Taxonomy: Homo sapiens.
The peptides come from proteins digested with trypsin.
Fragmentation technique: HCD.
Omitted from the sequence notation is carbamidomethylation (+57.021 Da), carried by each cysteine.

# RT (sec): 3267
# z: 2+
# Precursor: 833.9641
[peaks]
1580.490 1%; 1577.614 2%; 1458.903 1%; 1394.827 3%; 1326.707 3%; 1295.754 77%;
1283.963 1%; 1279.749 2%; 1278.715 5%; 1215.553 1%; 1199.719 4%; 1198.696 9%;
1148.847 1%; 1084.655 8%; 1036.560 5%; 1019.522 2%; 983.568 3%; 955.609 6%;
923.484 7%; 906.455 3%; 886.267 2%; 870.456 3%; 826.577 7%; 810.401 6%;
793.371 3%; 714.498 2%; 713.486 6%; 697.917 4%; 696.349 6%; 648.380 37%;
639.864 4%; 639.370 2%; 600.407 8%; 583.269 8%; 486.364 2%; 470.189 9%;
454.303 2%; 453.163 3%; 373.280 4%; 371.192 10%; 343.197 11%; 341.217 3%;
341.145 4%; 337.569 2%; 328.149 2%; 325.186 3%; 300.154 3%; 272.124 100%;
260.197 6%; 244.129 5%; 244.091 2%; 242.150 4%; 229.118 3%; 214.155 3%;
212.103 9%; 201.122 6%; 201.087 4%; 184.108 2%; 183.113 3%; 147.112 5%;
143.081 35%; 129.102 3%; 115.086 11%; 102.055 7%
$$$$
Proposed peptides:
- AAEVPNEELINLLLK as its M+1 isotope: probable
Monoisotopic mass: 1664.9349 Da
Share of listed intensity explained: 84%
Bond coverage: 13 of 14
Source protein: Intermembrane lipid transfer protein VPS13C (VPS13C, Q709C8)
Species: Homo sapiens
Observed mass: 1665.914 Da (M+1 peak)
Residues whose order the peaks leave open: none
Peak identities:
102.055 immonium E
115.086 a(2)
129.102 y(1)-H2O
143.081 b(2)
147.112 y(1)
184.108 int(PN-CO)
201.087 int(AE)
201.122 int(EV-CO)
212.103 int(PN)
229.118 int(EV)
244.091 int(NE)
244.129 a(3)
260.197 y(2)
272.124 b(3)
300.154 int(AEV)
341.145 int(PNE)
341.217 int(LIN)
343.197 a(4)
371.192 b(4)
373.280 y(3)
454.303 int(LINL)
470.189 int(PNEE)
486.364 y(4)
583.269 int(PNEEL)
600.407 y(5)
639.370 y(11)-H2O++
639.864 y(11)-NH3++
648.380 y(11)++
697.917 y(12)++
713.486 y(6)
826.577 y(7)
955.609 y(8)
1084.655 y(9)
1198.696 y(10)
1295.754 y(11)
1394.827 y(12)